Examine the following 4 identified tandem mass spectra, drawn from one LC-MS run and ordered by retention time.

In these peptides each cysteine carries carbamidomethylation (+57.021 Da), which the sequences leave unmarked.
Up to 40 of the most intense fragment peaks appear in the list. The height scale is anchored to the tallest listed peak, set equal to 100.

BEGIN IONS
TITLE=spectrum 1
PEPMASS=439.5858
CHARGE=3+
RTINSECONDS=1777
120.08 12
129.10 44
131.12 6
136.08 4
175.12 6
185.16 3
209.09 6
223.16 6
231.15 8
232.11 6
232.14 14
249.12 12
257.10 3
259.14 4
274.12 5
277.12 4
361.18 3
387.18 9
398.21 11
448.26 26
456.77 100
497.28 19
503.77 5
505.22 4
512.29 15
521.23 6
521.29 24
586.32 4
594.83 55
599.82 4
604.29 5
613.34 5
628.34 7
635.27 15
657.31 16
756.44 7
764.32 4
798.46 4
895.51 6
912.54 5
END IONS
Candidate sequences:
1. KFEPGKLREGR (99%)
PTMs: none | From protein: Calponin-1 (CNN1, P51911) | Protein positions: 151-161
Peaks accounted for: Imm-F = 120.08; y1 = 175.12; y2 = 232.14; internal FE-CO = 249.12; y4(2+) = 259.14; internal FE = 277.12; y3 = 361.18; y8-NH3(2+) = 448.26; y8(2+) = 456.77; y9-H2O(2+) = 512.29; y9(2+) = 521.29; y10-NH3(2+) = 586.32; y10(2+) = 594.83; y5-NH3 = 613.34; y7-NH3 = 798.46; y8-NH3 = 895.51; y8 = 912.54

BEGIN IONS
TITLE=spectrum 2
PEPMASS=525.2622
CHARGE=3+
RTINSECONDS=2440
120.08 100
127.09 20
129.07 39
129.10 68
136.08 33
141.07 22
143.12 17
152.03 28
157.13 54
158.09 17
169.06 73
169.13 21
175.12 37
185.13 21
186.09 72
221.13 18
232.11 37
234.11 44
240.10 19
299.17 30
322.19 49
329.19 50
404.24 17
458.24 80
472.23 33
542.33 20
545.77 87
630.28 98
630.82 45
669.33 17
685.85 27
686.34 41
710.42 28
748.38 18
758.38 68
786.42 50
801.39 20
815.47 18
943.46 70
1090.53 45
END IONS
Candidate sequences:
1. GQQGLFGQKGDEGPR (99%)
PTMs: none | From protein: Collagen alpha-1(V) chain (COL5A1, P20908) | Protein positions: 1204-1218
Peaks accounted for: Imm-F = 120.08; a2 = 158.09; b2-NH3 = 169.06; y1 = 175.12; b2 = 186.09; internal QGL = 299.17; y3 = 329.19; y4 = 458.24; y9(2+) = 472.23; y10(2+) = 545.77; y6 = 630.28; y12(2+) = 630.82; y13-H2O(2+) = 685.85; y13-NH3(2+) = 686.34; y7 = 758.38; y9 = 943.46; y10 = 1090.53

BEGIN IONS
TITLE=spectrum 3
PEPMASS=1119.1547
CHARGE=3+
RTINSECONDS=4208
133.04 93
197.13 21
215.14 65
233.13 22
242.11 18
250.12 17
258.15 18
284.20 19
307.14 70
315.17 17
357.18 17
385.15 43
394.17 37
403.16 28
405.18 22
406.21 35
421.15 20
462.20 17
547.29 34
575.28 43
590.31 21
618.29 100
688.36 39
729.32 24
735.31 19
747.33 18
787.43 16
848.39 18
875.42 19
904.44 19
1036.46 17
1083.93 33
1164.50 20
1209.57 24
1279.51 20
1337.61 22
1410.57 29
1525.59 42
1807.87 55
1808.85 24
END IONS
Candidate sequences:
1. Q[Deamidated]ICPYGSGIIVGPDDSAVDMDECKEPDVCK (90%)
PTMs: deamidation on Q1 | From protein: Fibrillin-1 (FBN1, P35555) | Protein positions: 2109-2138
Peaks accounted for: Imm-C(cam) = 133.04; a2 = 215.14; internal KE = 258.15; internal GII = 284.20; y2 = 307.14; internal GSGI = 315.17; b3-H2O = 385.15; b3 = 403.16; internal PYGS = 405.18; y3 = 406.21; internal CPY = 421.15; internal PYGSG = 462.20; internal PYGSGI = 575.28; y5 = 618.29; y6-H2O = 729.32; y6 = 747.33; y7 = 875.42; y19(2+) = 1083.93; y9 = 1164.50; y10 = 1279.51; y11 = 1410.57; y12 = 1525.59

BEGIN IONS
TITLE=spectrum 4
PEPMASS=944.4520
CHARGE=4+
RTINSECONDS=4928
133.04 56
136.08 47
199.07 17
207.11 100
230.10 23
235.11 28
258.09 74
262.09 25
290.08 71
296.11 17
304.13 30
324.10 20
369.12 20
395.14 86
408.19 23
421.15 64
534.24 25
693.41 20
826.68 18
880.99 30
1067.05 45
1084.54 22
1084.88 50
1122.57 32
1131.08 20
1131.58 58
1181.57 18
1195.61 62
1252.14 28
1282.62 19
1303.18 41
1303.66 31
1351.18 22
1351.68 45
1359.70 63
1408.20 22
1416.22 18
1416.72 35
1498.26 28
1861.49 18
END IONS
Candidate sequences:
1. AYCEPCYINTLEQCNVCSKPIMERILRATGK (90%)
PTMs: only the fixed ones | From protein: Lipoma-preferred partner (LPP, Q93052) | Protein positions: 463-493
Peaks accounted for: Imm-C(cam) = 133.04; Imm-Y = 136.08; a2 = 207.11; b2 = 235.11; b3 = 395.14; internal PCY = 421.15; internal PCYI = 534.24; y18(2+) = 1067.05; y27(3+) = 1084.54; y27(3+) M+1 = 1084.88; y19-NH3(2+) = 1122.57; y19(2+) = 1131.08; y20(2+) = 1195.61; y21(2+) = 1252.14; y23-NH3(2+) = 1351.18; y23-NH3(2+) M+1 = 1351.68; y23(2+) = 1359.70; y24(2+) = 1416.22; y24(2+) M+1 = 1416.72

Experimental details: The biological material was derived from Homo sapiens. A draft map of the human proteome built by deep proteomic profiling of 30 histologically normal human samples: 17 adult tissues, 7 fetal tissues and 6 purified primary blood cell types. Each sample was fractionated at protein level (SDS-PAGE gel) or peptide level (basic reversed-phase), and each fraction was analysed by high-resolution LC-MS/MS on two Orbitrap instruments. Sample details: clinical group: histologically normal; time: adult; material: gallbladder; extract: basic reversed-phase peptide fractionation; method: basic reversed-phase fractionation, LTQ Orbitrap Elite; fraction: 02. Protease used: trypsin. Fragmentation = HCD.